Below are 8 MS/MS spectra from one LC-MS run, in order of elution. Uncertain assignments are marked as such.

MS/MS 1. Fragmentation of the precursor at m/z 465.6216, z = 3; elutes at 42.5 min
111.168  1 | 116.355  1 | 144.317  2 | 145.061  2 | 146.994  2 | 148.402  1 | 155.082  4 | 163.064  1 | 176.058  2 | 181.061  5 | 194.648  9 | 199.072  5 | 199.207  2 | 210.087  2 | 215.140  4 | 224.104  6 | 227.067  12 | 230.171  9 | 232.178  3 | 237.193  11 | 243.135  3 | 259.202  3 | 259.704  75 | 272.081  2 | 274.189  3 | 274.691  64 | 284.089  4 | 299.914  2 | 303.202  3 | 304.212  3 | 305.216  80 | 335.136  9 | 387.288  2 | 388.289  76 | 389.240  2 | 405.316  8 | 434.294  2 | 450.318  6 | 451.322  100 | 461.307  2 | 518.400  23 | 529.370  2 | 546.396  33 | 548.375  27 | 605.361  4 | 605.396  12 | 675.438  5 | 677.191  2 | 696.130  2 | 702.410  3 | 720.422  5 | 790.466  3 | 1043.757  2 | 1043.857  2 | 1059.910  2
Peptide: [TMTpro]-SLLGDGPK[TMTpro] (50%); else [TMTpro]-SLLGDPGK[TMTpro] (25%)
Fragment assignments (best match):
451.322	y1
548.375	y2
274.691	y2(2+)
605.396	y3
303.202	y3(2+)
720.422	y4
675.438	b4
790.466	b5
434.294	y1-17
702.410	y4-18
305.216	tag ion

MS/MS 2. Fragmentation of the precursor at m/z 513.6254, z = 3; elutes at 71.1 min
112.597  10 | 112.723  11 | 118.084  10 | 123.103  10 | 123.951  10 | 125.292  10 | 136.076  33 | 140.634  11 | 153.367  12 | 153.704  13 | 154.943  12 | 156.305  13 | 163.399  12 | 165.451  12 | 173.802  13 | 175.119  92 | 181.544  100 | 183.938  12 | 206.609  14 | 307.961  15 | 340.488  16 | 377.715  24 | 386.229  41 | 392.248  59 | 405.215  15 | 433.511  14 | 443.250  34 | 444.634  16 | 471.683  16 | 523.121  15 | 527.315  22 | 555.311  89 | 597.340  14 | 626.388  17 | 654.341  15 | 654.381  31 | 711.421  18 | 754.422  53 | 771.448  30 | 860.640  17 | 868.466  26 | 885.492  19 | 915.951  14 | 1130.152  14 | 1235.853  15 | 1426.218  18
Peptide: [TMTpro]-SYVNPTELRR (99%)
Matched intensity: 54%
Fragment assignments:
175.119	y1
771.448	y6
386.229	y6(2+)
885.492	y7
443.250	y7(2+)
392.248	b1
555.311	b2
654.381	b3
754.422	y6-17
377.715	y6-17(2+)
868.466	y7-17
527.315	a2
626.388	a3
597.340	internal PTELR
136.076	Imm-Y

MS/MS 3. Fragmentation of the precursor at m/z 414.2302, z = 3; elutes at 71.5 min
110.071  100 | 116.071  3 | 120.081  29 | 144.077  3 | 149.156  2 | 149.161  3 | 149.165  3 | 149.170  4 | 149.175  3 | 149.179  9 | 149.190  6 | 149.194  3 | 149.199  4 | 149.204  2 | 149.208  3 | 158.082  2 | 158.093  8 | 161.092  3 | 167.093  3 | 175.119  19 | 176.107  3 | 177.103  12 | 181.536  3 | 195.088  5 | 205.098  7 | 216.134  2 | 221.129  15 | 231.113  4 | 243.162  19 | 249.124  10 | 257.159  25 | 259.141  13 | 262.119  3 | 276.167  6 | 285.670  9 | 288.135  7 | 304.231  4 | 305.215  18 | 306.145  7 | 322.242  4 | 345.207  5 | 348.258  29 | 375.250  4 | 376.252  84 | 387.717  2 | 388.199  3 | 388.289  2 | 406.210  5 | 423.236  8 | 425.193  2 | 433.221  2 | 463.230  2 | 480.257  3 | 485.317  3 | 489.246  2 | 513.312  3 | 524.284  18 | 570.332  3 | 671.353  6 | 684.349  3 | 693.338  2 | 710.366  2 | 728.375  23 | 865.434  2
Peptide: [TMTpro]-AHGFTFTR (99%)
Matched intensity: 80%
Fragment assignments:
175.119	y1
276.167	y2
423.236	y3
524.284	y4
671.353	y5
728.375	y6
865.434	y7
433.221	y7(2+)
376.252	b1
513.312	b2
257.159	b2(2+)
570.332	b3
285.670	b3(2+)
158.093	y1-17
259.141	y2-17
406.210	y3-17
710.366	y6-18
348.258	a1
485.317	a2
167.093	internal HG-28
177.103	internal GF-28
195.088	internal HG
205.098	internal GF
221.129	internal FT-28
231.113	internal FT-18
249.124	internal FT
288.135	internal GFT-18
306.145	internal GFT
110.071	Imm-H
120.081	Imm-F
305.215	tag ion

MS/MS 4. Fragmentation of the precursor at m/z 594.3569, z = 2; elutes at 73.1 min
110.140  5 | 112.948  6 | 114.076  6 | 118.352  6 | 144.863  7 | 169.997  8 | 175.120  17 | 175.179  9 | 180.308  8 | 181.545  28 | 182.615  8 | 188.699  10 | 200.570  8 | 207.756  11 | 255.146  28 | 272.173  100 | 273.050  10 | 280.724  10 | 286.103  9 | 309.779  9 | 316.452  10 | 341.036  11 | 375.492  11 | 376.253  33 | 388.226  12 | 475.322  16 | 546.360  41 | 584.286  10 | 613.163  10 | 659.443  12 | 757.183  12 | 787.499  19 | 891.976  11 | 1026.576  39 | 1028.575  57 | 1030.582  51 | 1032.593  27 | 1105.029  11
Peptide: [TMTpro]-AVALQEPR (99%)
Matched intensity: 38%
Fragment assignments:
175.120	y1
272.173	y2
376.253	b1
475.322	b2
546.360	b3
659.443	b4
787.499	b5
255.146	y2-17

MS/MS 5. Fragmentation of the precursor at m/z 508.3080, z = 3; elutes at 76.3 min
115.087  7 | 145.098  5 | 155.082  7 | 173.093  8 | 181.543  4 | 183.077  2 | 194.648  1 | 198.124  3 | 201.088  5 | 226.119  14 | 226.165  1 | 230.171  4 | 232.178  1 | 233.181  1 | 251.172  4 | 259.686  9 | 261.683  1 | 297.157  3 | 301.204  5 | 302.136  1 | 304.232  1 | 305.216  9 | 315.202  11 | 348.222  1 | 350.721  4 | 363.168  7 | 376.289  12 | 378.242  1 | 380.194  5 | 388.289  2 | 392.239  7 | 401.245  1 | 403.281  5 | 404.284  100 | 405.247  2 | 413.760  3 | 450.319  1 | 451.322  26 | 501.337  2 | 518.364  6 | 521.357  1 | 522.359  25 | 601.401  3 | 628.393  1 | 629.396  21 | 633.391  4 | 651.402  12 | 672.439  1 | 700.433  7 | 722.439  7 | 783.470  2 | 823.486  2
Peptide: [TMTpro]-VPQATAEAK[TMTpro] (99%)
Matched intensity: 74%
Fragment assignments:
451.322	y1
226.165	y1(2+)
522.359	y2
261.683	y2(2+)
651.402	y3
722.439	y4
823.486	y5
404.284	b1
501.337	b2
629.396	b3
700.433	b4
633.391	y3-18
783.470	b5-18
376.289	a1
601.401	a3
672.439	a4
145.098	internal AT-28
155.082	internal AT-18
173.093	internal AT
183.077	internal AE-18
198.124	internal PQ-28
201.088	internal AE
226.119	internal PQ
297.157	internal PQA
302.136	internal TAE
305.216	tag ion

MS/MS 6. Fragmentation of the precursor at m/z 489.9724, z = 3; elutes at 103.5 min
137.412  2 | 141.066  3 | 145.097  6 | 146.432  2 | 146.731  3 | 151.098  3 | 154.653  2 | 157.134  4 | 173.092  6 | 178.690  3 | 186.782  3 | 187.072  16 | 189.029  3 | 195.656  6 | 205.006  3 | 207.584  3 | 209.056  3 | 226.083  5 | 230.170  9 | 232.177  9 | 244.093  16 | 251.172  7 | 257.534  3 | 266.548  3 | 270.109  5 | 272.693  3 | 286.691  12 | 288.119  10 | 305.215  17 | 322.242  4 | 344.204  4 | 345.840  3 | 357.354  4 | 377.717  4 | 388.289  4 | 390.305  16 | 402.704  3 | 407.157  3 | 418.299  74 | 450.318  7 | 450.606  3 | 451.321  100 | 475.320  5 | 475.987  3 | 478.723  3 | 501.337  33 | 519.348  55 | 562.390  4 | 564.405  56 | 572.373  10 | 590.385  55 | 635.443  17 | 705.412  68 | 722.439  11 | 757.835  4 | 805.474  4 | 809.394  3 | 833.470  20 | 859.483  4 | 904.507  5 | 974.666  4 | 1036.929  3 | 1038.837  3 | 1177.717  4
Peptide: [TMTpro]-ITADQALK[TMTpro] (99%)
Matched intensity: 77%
Fragment assignments:
451.321	y1
564.405	y2
635.443	y3
418.299	b1
519.348	b2
590.385	b3
705.412	b4
833.470	b5
904.507	b6
501.337	b2-18
572.373	b3-18
390.305	a1
562.390	a3
805.474	a5
145.097	internal TA-28
173.092	internal TA
187.072	internal AD
244.093	internal DQ
270.109	internal TAD-18
288.119	internal TAD
305.215	tag ion

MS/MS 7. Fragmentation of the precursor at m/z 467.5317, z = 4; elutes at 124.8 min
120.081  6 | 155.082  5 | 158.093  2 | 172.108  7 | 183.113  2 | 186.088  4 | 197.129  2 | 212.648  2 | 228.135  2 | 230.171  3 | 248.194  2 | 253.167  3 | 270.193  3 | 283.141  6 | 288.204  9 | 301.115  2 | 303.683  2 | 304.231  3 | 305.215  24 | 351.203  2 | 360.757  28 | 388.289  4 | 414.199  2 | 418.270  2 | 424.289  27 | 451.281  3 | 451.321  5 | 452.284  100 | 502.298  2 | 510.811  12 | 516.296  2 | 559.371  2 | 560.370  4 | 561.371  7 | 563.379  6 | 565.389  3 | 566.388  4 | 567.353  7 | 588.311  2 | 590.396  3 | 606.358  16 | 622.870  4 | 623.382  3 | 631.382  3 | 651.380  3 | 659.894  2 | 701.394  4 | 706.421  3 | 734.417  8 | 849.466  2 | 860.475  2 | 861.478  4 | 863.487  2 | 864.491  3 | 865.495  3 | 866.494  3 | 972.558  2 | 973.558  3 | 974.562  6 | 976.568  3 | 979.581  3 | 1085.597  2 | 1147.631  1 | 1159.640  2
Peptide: [TMTpro]-FPGQLNADLRK[TMTpro] (99%)
Matched intensity: 70%
Fragment assignments:
451.321	y1
360.757	y3(2+)
418.270	y4(2+)
510.811	y6(2+)
567.353	y7(2+)
631.382	y8(2+)
659.894	y9(2+)
452.284	b1
606.358	b3
734.417	b4
590.396	y2-17
502.298	y6-17(2+)
622.870	y8-17(2+)
651.380	y9-17(2+)
424.289	a1
706.421	a4
155.082	internal PG
158.093	internal GQ-28
186.088	internal GQ
228.135	internal LN
270.193	internal LR
283.141	internal PGQ
301.115	internal NAD
414.199	internal LNAD
120.081	Imm-F
305.215	tag ion

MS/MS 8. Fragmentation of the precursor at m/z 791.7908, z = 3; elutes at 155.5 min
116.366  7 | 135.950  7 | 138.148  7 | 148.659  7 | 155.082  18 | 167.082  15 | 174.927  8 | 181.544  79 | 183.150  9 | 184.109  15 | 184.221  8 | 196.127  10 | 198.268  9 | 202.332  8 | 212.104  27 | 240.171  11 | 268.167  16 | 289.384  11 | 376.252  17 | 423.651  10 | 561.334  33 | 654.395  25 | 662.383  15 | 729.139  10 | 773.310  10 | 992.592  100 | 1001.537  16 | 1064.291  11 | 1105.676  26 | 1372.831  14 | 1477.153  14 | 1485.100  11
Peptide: [TMTpro]-AGQTQPNPGILPIQPALTPR (90%)
Matched intensity: 55%
Fragment assignments:
654.395	y6
992.592	y9
1105.676	y10
1372.831	y13
376.252	b1
561.334	b3
662.383	b4
1001.537	b7
155.082	internal PG
184.109	internal PN-28
212.104	internal PN
268.167	internal PGI

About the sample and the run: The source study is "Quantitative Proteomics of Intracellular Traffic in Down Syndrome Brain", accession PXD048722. organism=Mus musculus. Experimental condition: strain: Ts65Dn x B6C3F1 offspring; material: cerebral cortex synaptic fraction; extract: Triton-insoluble synaptic fraction. For digestion, trypsin was used. Measured on Orbitrap Fusion.